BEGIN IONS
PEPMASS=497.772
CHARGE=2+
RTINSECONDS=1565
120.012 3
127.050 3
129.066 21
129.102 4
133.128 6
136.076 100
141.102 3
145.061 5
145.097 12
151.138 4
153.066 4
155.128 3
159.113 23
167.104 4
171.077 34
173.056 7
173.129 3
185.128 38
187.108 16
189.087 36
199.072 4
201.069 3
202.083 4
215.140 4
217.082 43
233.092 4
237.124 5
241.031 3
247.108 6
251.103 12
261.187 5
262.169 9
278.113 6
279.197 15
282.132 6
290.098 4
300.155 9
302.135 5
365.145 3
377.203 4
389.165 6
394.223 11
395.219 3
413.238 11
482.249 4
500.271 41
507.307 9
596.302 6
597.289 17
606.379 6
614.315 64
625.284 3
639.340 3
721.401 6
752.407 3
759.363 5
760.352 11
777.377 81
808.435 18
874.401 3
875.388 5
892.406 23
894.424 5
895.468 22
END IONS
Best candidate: VSSDVIDQK(+4) (confident)
Modified residues: a SILAC label on K9
Elemental formula: C41H67[2H]4N11O17
Matched intensity: 18%
Protein match: Eukaryotic translation initiation factor 3 subunit L (EIF3L, Q9Y262)
Protein positions: 79-87
Explained peaks:
ion	m/z
y1-H2O	133.128
y1	151.138
a2	159.113
b2	187.108
y2-H2O	261.187
y2-NH3	262.169
y2	279.197
b4	389.165
y3	394.223
y4	507.307
y5	606.379
y6	721.401
y7	808.435
y8	895.468

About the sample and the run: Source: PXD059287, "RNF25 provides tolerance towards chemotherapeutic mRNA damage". The biological material was derived from Homo sapiens. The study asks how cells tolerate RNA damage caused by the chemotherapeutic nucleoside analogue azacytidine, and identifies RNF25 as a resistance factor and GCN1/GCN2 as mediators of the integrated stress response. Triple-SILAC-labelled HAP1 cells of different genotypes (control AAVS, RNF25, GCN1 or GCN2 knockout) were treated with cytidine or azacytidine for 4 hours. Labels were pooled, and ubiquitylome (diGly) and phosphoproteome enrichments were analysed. Recorded for this sample: strain: HAP1; material: cells; dose: 5 µM; time: 4 hours; extract: diGly (ubiquitin remnant) peptide enrichment. Proteins were proteolysed with trypsin. Fragmentation: HCD; instrument: Q Exactive Plus.